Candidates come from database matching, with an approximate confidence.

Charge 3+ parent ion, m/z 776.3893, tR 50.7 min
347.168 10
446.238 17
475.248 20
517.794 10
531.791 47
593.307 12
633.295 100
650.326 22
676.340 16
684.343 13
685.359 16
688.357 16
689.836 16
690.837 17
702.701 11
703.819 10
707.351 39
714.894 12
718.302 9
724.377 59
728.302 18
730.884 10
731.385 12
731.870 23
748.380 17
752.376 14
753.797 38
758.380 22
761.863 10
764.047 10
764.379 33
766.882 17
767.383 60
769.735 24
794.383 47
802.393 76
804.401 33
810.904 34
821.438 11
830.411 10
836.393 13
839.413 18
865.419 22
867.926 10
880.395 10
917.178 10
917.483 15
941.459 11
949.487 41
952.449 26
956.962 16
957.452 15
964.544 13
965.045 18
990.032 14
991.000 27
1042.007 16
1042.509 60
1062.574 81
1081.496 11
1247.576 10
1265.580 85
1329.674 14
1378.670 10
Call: LRDNPQPGALPSESASGGFVGDR
Posterior probability: 99%
Other candidates: nothing close
Modified residues: none | Molecular formula: C98H155N31O35 | Share of listed intensity explained: 66% | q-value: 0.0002 | Source protein: PHD and RING finger domain-containing protein 1 (Phrf1, A6H619) | Residues: 557-579 | Taxon: Mus musculus | Neutral mass: 2326.146 Da
Annotated peaks:
347.17	y3
446.24	y4
593.31	y5
650.33	y6
707.35	y7
794.38	y8
865.42	y9
952.45	y10
1081.50	y11
1265.58	y13
633.30	y13^2
1378.67	y14
689.84	y14^2
802.39	y17^2
724.38	b6
821.44	b7
949.49	b9
475.25	b9^2
1062.57	b10
531.79	b10^2
688.36	b13^2
731.87	b14^2
767.38	b15^2
810.90	b16^2
839.41	b17^2
867.93	b18^2
941.46	b19^2
991.00	b20^2
1247.58	y13-H2O
804.40	b7-NH3
758.38	b15-H2O^2
830.41	b17-H2O^2

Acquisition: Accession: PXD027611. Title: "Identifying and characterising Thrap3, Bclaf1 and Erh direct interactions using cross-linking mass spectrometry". Sample origin: Mus musculus. The peptides come from proteins digested with trypsin. Fragmentation: CID; instrument: Orbitrap Fusion Lumos.